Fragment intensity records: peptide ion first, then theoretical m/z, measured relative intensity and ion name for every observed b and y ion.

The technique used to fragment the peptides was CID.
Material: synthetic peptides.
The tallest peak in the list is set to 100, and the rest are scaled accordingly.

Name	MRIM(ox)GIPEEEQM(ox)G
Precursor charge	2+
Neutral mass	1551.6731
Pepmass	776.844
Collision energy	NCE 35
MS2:
351.133: 2.0 <y(3)>
548.268: 4.0 <b(4)>
605.290: 4.0 <b(5)>
609.218: 2.0 <y(5)>
665.810: 4.0 <b(11)^2>
718.374: 100.0 <b(6)>
739.328: 26.0 <b(12)^2>
835.314: 99.0 <y(7)>
944.469: 5.0 <b(8)>
1005.419: 3.0 <y(9)>
1073.512: 6.0 <b(9)>
1202.554: 6.0 <b(10)>
1265.539: 2.0 <y(11)>
1330.613: 6.0 <b(11)>
END

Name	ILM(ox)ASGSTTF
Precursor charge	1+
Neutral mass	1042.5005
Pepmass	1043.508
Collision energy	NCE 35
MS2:
368.182: 4.7 <y(3)>
374.211: 7.0 <b(3)>
445.248: 14.0 <b(4)>
455.214: 11.6 <y(4)>
532.280: 25.6 <b(5)>
589.301: 51.2 <b(6)>
599.267: 27.9 <y(6)>
670.304: 46.5 <y(7)>
676.333: 46.5 <b(7)>
777.381: 60.4 <b(8)>
817.340: 58.2 <y(8)>
878.429: 100.0 <b(9)>
930.424: 4.7 <y(9)>
END

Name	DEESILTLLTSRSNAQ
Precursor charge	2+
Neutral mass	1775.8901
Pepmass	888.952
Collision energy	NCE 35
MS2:
374.119: 16.0 <b(3)>
461.151: 2.0 <b(4)>
545.796: 1.0 <y(10)^2>
574.235: 7.0 <b(5)>
575.290: 75.0 <y(5)>
658.880: 2.0 <y(12)^2>
662.322: 94.0 <y(6)>
687.320: 14.0 <b(6)>
702.396: 1.0 <y(13)^2>
763.369: 100.0 <y(7)>
766.918: 2.0 <y(14)^2>
780.399: 1.0 <b(14)^2>
788.367: 14.0 <b(7)>
815.918: 4.0 <b(15)^2>
831.439: 3.0 <y(15)^2>
876.453: 44.0 <y(8)>
901.451: 16.0 <b(8)>
989.537: 27.0 <y(9)>
1014.535: 42.0 <b(9)>
1090.585: 33.0 <y(10)>
1115.583: 45.0 <b(10)>
1202.615: 6.0 <b(11)>
1203.669: 35.0 <y(11)>
1316.753: 2.0 <y(12)>
1403.785: 4.0 <y(13)>
END

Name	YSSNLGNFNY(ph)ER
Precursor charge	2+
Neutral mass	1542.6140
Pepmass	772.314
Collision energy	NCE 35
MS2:
251.103: 2.0 <b(2)>
304.162: 4.0 <y(2)>
452.178: 4.0 <b(4)>
547.191: 20.0 <y(3)>
565.262: 18.0 <b(5)>
603.751: 3.0 <y(9)^2>
622.283: 2.0 <b(6)>
647.267: 22.0 <y(10)^2>
661.234: 25.0 <y(4)>
690.783: 5.0 <y(11)^2>
736.326: 5.0 <b(7)>
808.303: 24.0 <y(5)>
883.394: 3.0 <b(8)>
922.345: 21.0 <y(6)>
979.367: 100.0 <y(7)>
997.437: 2.0 <b(9)>
1092.451: 19.0 <y(8)>
1206.494: 6.0 <y(9)>
1240.467: 3.0 <b(10)>
1293.526: 3.0 <y(10)>
1369.510: 2.0 <b(11)>
END

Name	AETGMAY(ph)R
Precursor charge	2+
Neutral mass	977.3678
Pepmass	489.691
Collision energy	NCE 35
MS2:
175.119: 7.0 <y(1)>
201.087: 36.0 <b(2)>
302.135: 17.0 <b(3)>
359.156: 7.0 <b(4)>
389.651: 79.0 <y(6)^2>
418.149: 16.0 <y(2)>
454.173: 10.0 <y(7)^2>
561.234: 7.0 <b(6)>
620.226: 19.0 <y(4)>
677.248: 46.0 <y(5)>
778.295: 100.0 <y(6)>
804.263: 3.0 <b(7)>
END

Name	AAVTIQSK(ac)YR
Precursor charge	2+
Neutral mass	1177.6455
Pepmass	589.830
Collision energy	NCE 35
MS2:
175.119: 4.0 <y(1)>
242.150: 9.0 <b(3)>
338.182: 30.0 <y(2)>
343.198: 19.0 <b(4)>
362.193: 2.0 <y(5)^2>
418.735: 3.0 <y(6)^2>
421.243: 3.0 <b(8)^2>
456.282: 33.0 <b(5)>
469.259: 12.0 <y(7)^2>
502.774: 3.0 <b(9)^2>
508.288: 24.0 <y(3)>
518.793: 37.0 <y(8)^2>
554.311: 8.0 <y(9)^2>
584.340: 1.0 <b(6)>
595.320: 39.0 <y(4)>
671.372: 12.0 <b(7)>
723.378: 100.0 <y(5)>
836.462: 30.0 <y(6)>
841.478: 20.0 <b(8)>
937.510: 45.0 <y(7)>
1004.541: 15.0 <b(9)>
1036.579: 4.0 <y(8)>
END

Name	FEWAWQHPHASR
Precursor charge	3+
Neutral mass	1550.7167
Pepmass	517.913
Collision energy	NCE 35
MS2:
175.119: 1.0 <y(1)>
277.118: 11.0 <b(2)>
284.154: 1.0 <y(5)^2>
352.683: 3.0 <y(6)^2>
416.712: 3.0 <y(7)^2>
463.198: 6.0 <b(3)>
470.247: 1.0 <y(4)>
509.752: 19.0 <y(8)^2>
534.235: 3.0 <b(4)>
545.271: 21.0 <y(9)^2>
567.300: 3.0 <y(5)>
610.275: 1.0 <b(9)^2>
638.310: 100.0 <y(10)^2>
702.831: 5.0 <y(11)^2>
704.359: 2.0 <y(6)>
720.314: 2.0 <b(5)>
END

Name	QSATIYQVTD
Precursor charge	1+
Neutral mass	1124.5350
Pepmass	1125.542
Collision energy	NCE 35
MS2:
462.219: 15.6 <y(4)>
501.267: 9.4 <b(5)>
625.283: 56.2 <y(5)>
664.330: 25.0 <b(6)>
738.367: 12.5 <y(6)>
792.389: 37.5 <b(7)>
839.415: 28.1 <y(7)>
891.457: 100.0 <b(8)>
910.452: 31.2 <y(8)>
992.505: 68.8 <b(9)>
997.484: 6.2 <y(9)>
END

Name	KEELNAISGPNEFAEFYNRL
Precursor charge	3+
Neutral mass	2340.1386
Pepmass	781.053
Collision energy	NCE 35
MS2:
288.203: 8.0 <y(2)>
402.246: 36.0 <y(3)>
443.237: 4.0 <b(8)^2>
500.271: 8.0 <b(4)>
530.267: 4.0 <y(8)^2>
565.309: 96.0 <y(4)>
577.296: 4.0 <b(11)^2>
594.788: 4.0 <y(9)^2>
614.314: 12.0 <b(5)>
641.817: 48.0 <b(12)^2>
651.809: 4.0 <y(10)^2>
685.352: 44.0 <b(6)>
700.336: 32.0 <y(11)^2>
712.378: 100.0 <y(5)>
715.352: 56.0 <b(13)^2>
728.846: 56.0 <y(12)^2>
750.870: 64.0 <b(14)^2>
772.362: 56.0 <y(13)^2>
798.436: 100.0 <b(7)>
815.391: 64.0 <b(15)^2>
828.904: 32.0 <y(14)^2>
841.420: 84.0 <y(6)>
864.423: 12.0 <y(15)^2>
885.468: 40.0 <b(8)>
888.926: 88.0 <b(16)^2>
912.457: 72.0 <y(7)>
921.444: 8.0 <y(16)^2>
942.489: 20.0 <b(9)>
970.457: 44.0 <b(17)^2>
1027.479: 24.0 <b(18)^2>
1042.508: 8.0 <y(18)^2>
1059.526: 28.0 <y(8)>
1105.529: 52.0 <b(19)^2>
1107.029: 24.0 <y(19)^2>
1153.585: 4.0 <b(11)>
1188.568: 4.0 <y(9)>
1282.627: 8.0 <b(12)>
END

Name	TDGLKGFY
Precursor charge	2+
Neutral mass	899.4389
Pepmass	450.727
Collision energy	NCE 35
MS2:
182.081: 36.0 <y(1)>
217.082: 41.0 <b(2)>
274.103: 4.0 <b(3)>
329.150: 2.0 <y(2)>
360.190: 3.0 <b(7)^2>
386.171: 3.0 <y(3)>
387.187: 9.0 <b(4)>
514.266: 20.0 <y(4)>
515.282: 7.0 <b(5)>
572.304: 1.0 <b(6)>
627.350: 4.0 <y(5)>
684.372: 100.0 <y(6)>
719.372: 44.0 <b(7)>
799.398: 6.0 <y(7)>
END